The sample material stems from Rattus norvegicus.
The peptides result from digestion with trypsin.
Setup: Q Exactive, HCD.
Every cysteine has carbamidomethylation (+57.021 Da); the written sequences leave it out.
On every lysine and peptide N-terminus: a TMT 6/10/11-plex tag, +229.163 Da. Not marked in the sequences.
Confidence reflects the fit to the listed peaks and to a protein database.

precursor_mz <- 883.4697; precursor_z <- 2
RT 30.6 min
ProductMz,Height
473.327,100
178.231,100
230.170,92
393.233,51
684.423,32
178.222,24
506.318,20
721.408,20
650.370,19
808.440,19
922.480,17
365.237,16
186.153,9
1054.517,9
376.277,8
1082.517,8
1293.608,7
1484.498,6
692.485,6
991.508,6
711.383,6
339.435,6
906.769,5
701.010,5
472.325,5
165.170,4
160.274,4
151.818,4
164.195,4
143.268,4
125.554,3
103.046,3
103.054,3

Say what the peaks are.
230.17  whole tag
365.24  a1
376.28  y1
393.23  b1
473.33  y2
506.32  b2
650.37  b4
684.42  y4
721.41  b5
808.44  b6
922.48  b7
1054.52  a8
1082.52  b8
1293.61  b10

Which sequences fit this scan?
YLGSASNCPNPK (99%)